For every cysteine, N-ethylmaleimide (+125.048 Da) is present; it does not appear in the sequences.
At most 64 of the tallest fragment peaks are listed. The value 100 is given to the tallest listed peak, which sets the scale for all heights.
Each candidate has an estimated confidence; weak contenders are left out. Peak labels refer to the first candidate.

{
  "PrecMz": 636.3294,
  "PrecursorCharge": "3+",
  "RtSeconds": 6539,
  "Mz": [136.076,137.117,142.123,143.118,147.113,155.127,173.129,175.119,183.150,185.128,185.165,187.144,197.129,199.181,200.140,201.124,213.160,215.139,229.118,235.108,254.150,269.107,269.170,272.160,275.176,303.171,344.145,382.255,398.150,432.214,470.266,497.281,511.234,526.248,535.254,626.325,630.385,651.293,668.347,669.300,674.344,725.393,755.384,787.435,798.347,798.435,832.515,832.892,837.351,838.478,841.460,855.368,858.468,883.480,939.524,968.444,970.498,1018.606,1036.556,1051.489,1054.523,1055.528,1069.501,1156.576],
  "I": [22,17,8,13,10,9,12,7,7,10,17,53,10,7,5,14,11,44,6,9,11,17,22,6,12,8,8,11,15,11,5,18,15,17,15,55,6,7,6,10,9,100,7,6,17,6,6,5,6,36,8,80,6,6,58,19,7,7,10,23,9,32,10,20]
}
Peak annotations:
155.127 → y1 +K[+8.0142]
269.170 → y2 +N
382.255 → y3 +I
497.281 → y4 +D
626.325 → y5 +E
725.393 → y6 +V
838.478 → y7 +L
939.524 → y8 +T
470.266 → y8++
269.107 → b2 +MH
398.150 → b3 +E
511.234 → b4 +I
669.300 → b6 +SA
798.347 → b7 +E
855.368 → b8 +G
968.444 → b9 +I
1069.501 → b10 +T
535.254 → b10++
137.117 → y1-H2O
651.293 → b6-H2O
837.351 → b8-H2O
1051.489 → b10-H2O
526.248 → b10-H2O++
173.129 → int IS-CO
185.165 → int LV-CO
187.144 → int IT-CO
197.129 → int IT-H2O
201.124 → int IS
213.160 → int LV
215.139 → int IT
229.118 → int VE
254.150 → int ISA-H2O
272.160 → int ISA
344.145 → int VED
Peptide call: MHEISAEGITLVEDINK[+8.0142] - 99%
Modifications: a heavy SILAC label on K17
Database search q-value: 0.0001
Protein: Protein ROP (Rop, Q07327)
Species: Drosophila melanogaster
Measured neutral mass: 1905.966 Da
Order taken from the database: M1-H2, S5-A6

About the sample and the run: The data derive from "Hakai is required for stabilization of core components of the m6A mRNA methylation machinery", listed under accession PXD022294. Material from Drosophila melanogaster was analysed. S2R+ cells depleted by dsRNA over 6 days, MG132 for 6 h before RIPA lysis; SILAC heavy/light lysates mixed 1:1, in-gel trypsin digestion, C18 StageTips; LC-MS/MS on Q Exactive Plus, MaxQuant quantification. Experimental condition: strain: S2R+; material: cells; silac mix: Hakai knockdown (heavy) vs lacZ control knockdown (light), forward. The digesting enzyme was trypsin. Instrument: Q Exactive Plus; fragmentation: HCD.